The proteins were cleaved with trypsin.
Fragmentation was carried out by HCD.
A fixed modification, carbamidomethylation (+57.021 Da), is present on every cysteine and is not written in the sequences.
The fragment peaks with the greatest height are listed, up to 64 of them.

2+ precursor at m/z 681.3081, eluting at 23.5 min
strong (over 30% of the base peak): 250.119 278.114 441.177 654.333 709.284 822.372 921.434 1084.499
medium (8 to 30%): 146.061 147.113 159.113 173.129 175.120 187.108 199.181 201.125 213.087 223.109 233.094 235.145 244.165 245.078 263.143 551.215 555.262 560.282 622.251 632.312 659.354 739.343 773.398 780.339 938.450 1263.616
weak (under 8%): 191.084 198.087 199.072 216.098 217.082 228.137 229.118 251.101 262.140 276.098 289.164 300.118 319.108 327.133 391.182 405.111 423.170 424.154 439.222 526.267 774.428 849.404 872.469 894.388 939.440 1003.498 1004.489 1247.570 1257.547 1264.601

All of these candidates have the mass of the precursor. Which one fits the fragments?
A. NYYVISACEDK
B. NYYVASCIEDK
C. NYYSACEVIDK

Candidate A: NYYVISACEDK. The counts of b and y ions that match are 12 for A, 9 for B and 7 for C.

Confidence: high, 99%
Matched peaks: y1+ = 147.113 | internal-IS-CO = 173.129 | internal-IS = 201.125 | internal-ED-CO = 217.082 | internal-ED = 245.078 | a2+ = 250.119 | y2+ = 262.140 | b2+ = 278.114 | internal-SAC = 319.108 | internal-YY = 327.133 | y3+ = 391.182 | internal-CED = 405.111 | b3-H2O+ = 423.170 | b3-NH3+ = 424.154 | b3+ = 441.177 | y4+ = 551.215 | y5+ = 622.251 | y6+ = 709.284 | y7+ = 822.372 | y8+ = 921.434 | y9+ = 1084.499 | y10+ = 1247.570